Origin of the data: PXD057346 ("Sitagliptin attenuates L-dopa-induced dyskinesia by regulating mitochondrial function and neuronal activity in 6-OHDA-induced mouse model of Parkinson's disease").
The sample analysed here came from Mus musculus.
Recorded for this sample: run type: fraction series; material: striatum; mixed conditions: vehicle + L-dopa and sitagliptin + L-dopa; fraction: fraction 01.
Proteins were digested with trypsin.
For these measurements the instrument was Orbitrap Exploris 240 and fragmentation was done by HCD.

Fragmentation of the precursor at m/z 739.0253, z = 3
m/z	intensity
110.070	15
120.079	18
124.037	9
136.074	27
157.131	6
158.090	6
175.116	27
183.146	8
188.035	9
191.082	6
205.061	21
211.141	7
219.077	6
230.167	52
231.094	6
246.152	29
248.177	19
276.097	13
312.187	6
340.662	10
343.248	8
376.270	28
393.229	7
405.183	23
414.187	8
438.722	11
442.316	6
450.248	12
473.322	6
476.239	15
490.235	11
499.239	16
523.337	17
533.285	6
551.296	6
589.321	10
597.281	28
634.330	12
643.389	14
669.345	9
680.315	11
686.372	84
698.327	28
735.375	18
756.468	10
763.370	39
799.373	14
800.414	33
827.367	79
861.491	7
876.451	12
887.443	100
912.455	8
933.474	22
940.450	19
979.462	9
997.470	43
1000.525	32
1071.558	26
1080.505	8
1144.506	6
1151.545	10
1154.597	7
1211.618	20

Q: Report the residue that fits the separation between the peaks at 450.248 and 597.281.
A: Spacing 147.033 -> methionine (M) with oxidation, residue mass 147.035.

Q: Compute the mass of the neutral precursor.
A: 2214.054 Da, the result of (m/z minus 1.00728) times 3.

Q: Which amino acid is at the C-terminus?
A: Arginine (R).

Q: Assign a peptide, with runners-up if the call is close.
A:
* [TMT6plex]-YGM[Oxidation]TEIGM[Oxidation]ALSNPLTEAR (prob. 0.99)

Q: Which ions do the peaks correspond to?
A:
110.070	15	?
120.079	18	?
124.037	9	?
136.074	27	Y immonium
157.131	6	?
158.090	6	y_1-NH3
175.116	27	y_1
183.146	8	int. PL-CO
188.035	9	?
191.082	6	int. M[Oxidation]A-CO
205.061	21	int. GM[Oxidation]
211.141	7	int. PL
219.077	6	int. M[Oxidation]A
230.167	52	whole tag
231.094	6	int. TE
246.152	29	y_2
248.177	19	?
276.097	13	int. GM[Oxidation]A
312.187	6	int. PLT
340.662	10	?
343.248	8	?
376.270	28	?
393.229	7	b_1
405.183	23	?
414.187	8	?
438.722	11	?
442.316	6	?
450.248	12	b_2
473.322	6	?
476.239	15	y_4
490.235	11	?
499.239	16	?
523.337	17	?
533.285	6	b_3-CH4SO
551.296	6	?
589.321	10	y_5
597.281	28	b_3
634.330	12	b_4-CH4SO
643.389	14	?
669.345	9	y_6-NH3
680.315	11	b_4-H2O
686.372	84	y_6
698.327	28	b_4
735.375	18	?
756.468	10	?
763.370	39	b_5-CH4SO
799.373	14	a_5
800.414	33	y_7
827.367	79	b_5
861.491	7	?
876.451	12	b_6-CH4SO
887.443	100	y_8
912.455	8	a_6
933.474	22	b_7-CH4SO
940.450	19	b_6
979.462	9	b_7-H2O
997.470	43	b_7
1000.525	32	y_9
1071.558	26	y_10
1080.505	8	b_8-CH4SO
1144.506	6	b_8
1151.545	10	b_9-CH4SO
1154.597	7	y_11-CH4SO
1211.618	20	y_12-CH4SO

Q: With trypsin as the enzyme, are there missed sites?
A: Missed sites: 0.

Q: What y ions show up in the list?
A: y1, y2, y4, y5, y6, y7, y8, y9 and y10.